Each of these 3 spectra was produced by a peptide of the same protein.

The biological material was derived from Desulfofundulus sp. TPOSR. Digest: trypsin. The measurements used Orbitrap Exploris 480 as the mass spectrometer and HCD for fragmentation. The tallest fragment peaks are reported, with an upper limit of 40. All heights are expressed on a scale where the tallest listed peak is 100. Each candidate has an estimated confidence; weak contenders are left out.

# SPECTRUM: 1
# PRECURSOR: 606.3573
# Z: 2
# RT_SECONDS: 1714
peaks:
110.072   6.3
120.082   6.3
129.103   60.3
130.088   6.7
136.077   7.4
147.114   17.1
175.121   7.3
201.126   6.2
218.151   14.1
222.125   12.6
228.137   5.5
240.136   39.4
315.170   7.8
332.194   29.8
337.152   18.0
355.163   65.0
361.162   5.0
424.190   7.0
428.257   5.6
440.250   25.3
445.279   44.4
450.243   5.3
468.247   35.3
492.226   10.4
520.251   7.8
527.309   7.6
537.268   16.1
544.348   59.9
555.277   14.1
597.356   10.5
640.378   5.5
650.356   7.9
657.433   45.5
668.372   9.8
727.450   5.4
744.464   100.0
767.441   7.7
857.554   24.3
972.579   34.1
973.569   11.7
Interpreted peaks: 147.11 y1, 218.15 y2, 332.19 y3, 445.28 y4, 544.35 y5, 657.43 y6, 744.46 y7, 857.55 y8, 972.58 y9, 240.14 b2, 355.16 b3, 468.25 b4, 555.28 b5, 767.44 b7, 129.10 y1-H2O, 130.09 y1-NH3, 201.13 y2-NH3, 315.17 y3-NH3, 428.26 y4-NH3, 222.13 b2-H2O, 337.15 b3-H2O, 537.27 b5-H2O, 650.36 b6-H2O, 440.25 a4, 597.36 prec-H2O²⁺, 228.14 int LN
Peptide call: (pyro)-QKDLSIVLNAK (prob. 0.99)

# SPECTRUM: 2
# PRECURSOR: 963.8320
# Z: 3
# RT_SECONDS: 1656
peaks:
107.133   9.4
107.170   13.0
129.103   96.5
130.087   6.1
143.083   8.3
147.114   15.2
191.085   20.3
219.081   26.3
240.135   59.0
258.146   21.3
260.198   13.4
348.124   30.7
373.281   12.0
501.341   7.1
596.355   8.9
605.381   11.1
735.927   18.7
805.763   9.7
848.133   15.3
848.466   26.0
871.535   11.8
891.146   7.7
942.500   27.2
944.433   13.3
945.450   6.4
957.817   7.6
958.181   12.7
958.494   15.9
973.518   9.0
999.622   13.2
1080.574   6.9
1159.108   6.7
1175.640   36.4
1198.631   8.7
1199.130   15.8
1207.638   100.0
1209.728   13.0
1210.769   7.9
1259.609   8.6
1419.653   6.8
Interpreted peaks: 147.11 y1, 260.20 y2, 373.28 y3, 501.34 y4, 871.54 y7, 999.62 y8, 605.38 y10²⁺, 735.93 y12²⁺, 973.52 y17²⁺, 1159.11 y21²⁺, 1207.64 y22²⁺, 891.15 y24³⁺, 219.08 b2, 348.12 b3, 1419.65 b14, 129.10 y1-H2O, 130.09 y1-NH3, 1175.64 y22-CH4SO²⁺, 1198.63 y22-H2O²⁺, 1199.13 y22-NH3²⁺, 191.09 a2, 942.50 prec-CH4SO³⁺, 957.82 prec-H2O³⁺, 240.14 int EK-H2O, 258.15 int EK
Peptide call: SMEKPGTNVTGTTDM(ox)NPIKEQLQLLK (prob. 0.99)

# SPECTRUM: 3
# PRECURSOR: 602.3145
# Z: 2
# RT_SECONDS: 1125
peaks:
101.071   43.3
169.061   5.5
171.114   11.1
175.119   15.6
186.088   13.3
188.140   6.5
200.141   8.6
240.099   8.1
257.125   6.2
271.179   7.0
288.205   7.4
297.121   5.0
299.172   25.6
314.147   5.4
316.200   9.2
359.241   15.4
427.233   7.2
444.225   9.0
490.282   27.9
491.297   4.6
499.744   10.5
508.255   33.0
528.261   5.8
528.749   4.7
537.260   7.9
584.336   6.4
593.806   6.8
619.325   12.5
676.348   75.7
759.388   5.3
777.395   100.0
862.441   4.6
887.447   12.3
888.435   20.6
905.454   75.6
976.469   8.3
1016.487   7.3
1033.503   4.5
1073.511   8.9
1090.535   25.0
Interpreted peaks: 175.12 y1, 288.21 y2, 359.24 y3, 490.28 y4, 619.33 y5, 676.35 y6, 777.40 y7, 905.45 y8, 1090.54 y10, 171.11 b2, 299.17 b3, 427.23 b4, 759.39 y7-H2O, 887.45 y8-H2O, 888.44 y8-NH3, 444.23 y8-H2O²⁺, 1016.49 y9-NH3, 508.26 y9-H2O²⁺, 1073.51 y10-NH3, 537.26 y10-NH3²⁺, 271.18 a3, 593.81 prec-NH3²⁺, 186.09 int GQ, 257.13 int QQ, 314.15 int GQQ, 101.07 imm Q
Peptide call: LGQQTGEMALR (prob. 0.99)

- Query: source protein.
  Putative ABC transport system substrate-binding protein (SAMN02745219_02680, A0A1M6JRJ3, Desulfofundulus thermosubterraneus).

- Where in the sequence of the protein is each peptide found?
  SMEKPGTNVTGTTDMNPIKEQLQLLK (136-161), LGQQTGEMALR (273-283), QKDLSIVLNAK (298-308).

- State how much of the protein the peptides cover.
  48 of 330 residues; coverage 15%.